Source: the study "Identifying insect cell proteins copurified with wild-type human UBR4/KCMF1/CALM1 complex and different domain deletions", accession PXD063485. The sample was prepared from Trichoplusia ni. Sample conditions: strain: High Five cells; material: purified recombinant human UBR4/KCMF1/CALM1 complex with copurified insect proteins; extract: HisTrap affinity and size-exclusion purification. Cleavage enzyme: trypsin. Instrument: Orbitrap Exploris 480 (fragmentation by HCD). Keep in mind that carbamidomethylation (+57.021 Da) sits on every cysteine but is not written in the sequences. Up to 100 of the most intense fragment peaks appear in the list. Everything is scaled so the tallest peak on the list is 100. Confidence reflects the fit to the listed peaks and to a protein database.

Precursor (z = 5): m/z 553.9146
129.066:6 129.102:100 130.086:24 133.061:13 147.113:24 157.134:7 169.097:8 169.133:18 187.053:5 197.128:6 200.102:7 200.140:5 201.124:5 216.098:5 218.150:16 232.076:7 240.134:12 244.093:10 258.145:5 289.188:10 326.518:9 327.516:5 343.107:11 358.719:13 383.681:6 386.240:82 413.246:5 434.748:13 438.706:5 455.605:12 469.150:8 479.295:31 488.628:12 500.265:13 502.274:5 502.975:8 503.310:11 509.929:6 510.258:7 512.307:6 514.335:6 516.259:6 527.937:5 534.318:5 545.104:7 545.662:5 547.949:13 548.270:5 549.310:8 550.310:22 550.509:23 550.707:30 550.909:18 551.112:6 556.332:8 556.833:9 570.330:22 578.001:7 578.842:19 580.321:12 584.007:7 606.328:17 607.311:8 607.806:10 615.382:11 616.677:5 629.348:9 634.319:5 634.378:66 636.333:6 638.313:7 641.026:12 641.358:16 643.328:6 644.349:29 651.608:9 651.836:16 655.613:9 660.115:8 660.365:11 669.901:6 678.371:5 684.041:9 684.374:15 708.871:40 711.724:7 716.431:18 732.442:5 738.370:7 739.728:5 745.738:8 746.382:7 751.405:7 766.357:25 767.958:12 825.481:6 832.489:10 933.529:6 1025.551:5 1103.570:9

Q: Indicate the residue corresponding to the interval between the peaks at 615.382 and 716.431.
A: Subtraction gives 101.049, which matches the residue mass of threonine (T) (101.048).

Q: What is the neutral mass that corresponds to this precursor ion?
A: Applying (m/z − 1.00728) × 5 yields 2764.537 Da.

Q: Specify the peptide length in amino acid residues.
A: 26 residues.

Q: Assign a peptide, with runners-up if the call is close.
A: LLERAREGTLKPVAQSNGETTKPAAK
Match probability: 0.90
Also possible: -

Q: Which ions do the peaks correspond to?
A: y1-18 129.102 | y1-17 130.086 | y1 147.113 | y2-18 200.140 | y2-17 201.124 | y2 218.150 | internal PAA 240.134 | y3 289.188 | y7^2 358.719 | y4 386.240 | b12^3 455.605 | b13^3 488.628 | y15^3 500.265 | b14^3 512.307 | y5 514.335 | precursor-18^5 550.310 | precursor-17^5 550.509 | precursor-17^5 iso1 550.707 | precursor-17^5 iso2 550.909 | precursor-17^5 iso3 551.112 | b10^2 570.330 | b16^3 584.007 | y12-18^2 607.311 | y12-17^2 607.806 | y6 615.382 | b11^2 634.378 | b18^3 641.026 | b18^3 iso1 641.358 | y13-17^2 643.328 | y13^2 651.836 | b19^3 684.041 | b19^3 iso1 684.374 | y7 716.431 | b13^2 732.442 | b21^3 751.405 | b14^2 767.958 | b19^2 1025.551 | y11 1103.570

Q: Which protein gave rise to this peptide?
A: Splicing factor 3B subunit 1-like (LOC113506978, A0A7E5WYS2), residues 174 to 199; it is shared, with other genes numbering 1.

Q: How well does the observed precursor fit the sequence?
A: Theory gives m/z 553.9112; the error is then +6.2 ppm.